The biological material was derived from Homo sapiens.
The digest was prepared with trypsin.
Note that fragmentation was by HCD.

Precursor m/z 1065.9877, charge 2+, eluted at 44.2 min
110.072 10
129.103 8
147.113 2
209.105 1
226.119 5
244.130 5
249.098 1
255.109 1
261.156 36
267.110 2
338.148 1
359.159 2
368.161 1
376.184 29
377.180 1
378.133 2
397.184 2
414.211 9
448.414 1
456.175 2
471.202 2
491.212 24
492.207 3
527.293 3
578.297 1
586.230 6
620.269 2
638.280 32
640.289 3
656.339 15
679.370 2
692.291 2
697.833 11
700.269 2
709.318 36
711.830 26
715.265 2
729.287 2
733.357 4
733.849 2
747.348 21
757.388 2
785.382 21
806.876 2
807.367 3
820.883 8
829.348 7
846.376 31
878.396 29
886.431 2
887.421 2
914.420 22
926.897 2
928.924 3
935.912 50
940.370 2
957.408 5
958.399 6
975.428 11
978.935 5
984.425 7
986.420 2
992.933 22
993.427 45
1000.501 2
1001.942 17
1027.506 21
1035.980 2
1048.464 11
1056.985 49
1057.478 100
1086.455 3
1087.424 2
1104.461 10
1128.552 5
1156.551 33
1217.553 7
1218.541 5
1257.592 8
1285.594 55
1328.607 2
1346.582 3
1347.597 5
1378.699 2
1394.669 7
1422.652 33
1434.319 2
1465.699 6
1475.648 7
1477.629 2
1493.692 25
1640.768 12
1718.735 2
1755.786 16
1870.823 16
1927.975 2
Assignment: AADRLEEEIEEHAFDDNK
Estimated probability: 99%
Competing matches: n/a
PTMs: none
Molecular formula: C89H135N25O36
Calculated monoisotopic mass: 2129.9502 Da
Share of listed intensity explained: 87%
Backbone bonds with an ion: 14 of 17
Protein match: Transmembrane and coiled-coil domain-containing protein 3 (TMCO3, Q6UWJ1)
Residues: 190-207
Protein's organism: Homo sapiens
Neutral mass: 2129.961 Da
Order not shown by the fragments: A1-R4
Explained peaks: [(110.072, "imm. H"), (129.103, "y1-H2O"), (147.113, "y1"), (209.105, "HA internal"), (244.130, "y2-NH3"), (249.098, "EH-H2O internal"), (261.156, "y2"), (267.110, "EH internal"), (338.148, "EHA internal"), (359.159, "y3-NH3"), (376.184, "y3"), (378.133, "FDD internal"), (397.184, "b4-NH3"), (414.211, "b4"), (471.202, "HAFD internal"), (491.212, "y4"), (527.293, "b5"), (620.269, "y5-H2O"), (638.280, "y5"), (656.339, "b6"), (692.291, "y6-NH3"), (709.318, "y6"), (711.830, "b12 2+"), (747.348, "b13 2+"), (757.388, "a7"), (785.382, "b7"), (820.883, "b14 2+"), (829.348, "y7-NH3"), (846.376, "y7"), (878.396, "b15 2+"), (886.431, "a8"), (914.420, "b8"), (926.897, "b16-H2O 2+"), (928.924, "y15-NH3 2+"), (935.912, "b16 2+"), (957.408, "y8-H2O"), (958.399, "y8-NH3"), (984.425, "b17-NH3 2+"), (992.933, "b17 2+"), (993.427, "b17 2+ isotope"), (1027.506, "b9"), (1056.985, "precursor-H2O 2+"), (1057.478, "precursor-NH3 2+"), (1086.455, "y9-H2O"), (1104.461, "y9"), (1128.552, "a10"), (1156.551, "b10"), (1217.553, "y10"), (1257.592, "a11"), (1285.594, "b11"), (1346.582, "y11"), (1422.652, "b12"), (1465.699, "a13"), (1493.692, "b13"), (1640.768, "b14"), (1755.786, "b15"), (1870.823, "b16")]